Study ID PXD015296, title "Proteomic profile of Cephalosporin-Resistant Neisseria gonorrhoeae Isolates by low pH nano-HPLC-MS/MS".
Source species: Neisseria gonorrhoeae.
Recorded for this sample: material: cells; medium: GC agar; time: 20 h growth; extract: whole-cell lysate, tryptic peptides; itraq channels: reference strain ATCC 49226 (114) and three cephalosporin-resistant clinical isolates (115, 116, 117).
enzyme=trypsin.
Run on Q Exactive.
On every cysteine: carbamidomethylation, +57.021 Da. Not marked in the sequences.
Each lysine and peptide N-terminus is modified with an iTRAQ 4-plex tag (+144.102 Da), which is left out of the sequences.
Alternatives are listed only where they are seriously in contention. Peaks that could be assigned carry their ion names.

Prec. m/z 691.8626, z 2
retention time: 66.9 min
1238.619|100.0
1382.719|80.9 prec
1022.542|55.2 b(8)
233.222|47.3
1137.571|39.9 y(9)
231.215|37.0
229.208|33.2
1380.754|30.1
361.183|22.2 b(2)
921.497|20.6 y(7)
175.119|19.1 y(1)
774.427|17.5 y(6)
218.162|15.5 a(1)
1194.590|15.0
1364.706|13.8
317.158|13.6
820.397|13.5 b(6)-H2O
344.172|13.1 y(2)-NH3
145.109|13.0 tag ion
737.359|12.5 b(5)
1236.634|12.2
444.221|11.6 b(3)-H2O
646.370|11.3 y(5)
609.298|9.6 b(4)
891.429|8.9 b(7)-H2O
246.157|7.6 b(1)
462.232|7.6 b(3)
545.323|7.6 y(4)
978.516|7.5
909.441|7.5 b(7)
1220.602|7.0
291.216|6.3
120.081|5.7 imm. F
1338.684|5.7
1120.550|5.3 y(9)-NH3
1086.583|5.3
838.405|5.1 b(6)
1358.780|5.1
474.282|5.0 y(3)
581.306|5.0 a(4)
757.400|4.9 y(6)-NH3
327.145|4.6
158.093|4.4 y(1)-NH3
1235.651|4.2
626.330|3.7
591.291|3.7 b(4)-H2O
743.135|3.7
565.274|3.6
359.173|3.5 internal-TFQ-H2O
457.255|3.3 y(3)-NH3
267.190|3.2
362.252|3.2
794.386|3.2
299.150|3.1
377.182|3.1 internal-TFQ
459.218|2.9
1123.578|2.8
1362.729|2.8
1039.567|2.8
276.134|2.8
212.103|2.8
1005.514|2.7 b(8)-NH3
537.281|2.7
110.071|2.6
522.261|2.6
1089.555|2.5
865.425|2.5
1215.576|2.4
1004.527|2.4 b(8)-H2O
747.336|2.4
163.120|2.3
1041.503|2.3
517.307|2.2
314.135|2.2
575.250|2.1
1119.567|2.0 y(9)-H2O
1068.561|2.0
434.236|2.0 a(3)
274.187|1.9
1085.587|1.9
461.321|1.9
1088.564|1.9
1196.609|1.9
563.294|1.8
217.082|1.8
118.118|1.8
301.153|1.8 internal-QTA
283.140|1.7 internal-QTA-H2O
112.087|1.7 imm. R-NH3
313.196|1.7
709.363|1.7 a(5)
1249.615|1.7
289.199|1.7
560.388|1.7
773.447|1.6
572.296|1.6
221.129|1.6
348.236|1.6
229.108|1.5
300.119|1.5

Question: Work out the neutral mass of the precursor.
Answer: 1381.711 Da. Working: subtract the proton mass 1.00728 from the m/z, then multiply by 2.

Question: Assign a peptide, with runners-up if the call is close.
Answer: TDTFQTALWR
Estimated confidence: 99%

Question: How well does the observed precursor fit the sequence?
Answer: The mass error is -0.4 ppm, as the calculated m/z is 691.8629.

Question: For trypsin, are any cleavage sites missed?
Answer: No missed sites.

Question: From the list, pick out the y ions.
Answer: y1, y3, y4, y5, y6, y7 and y9.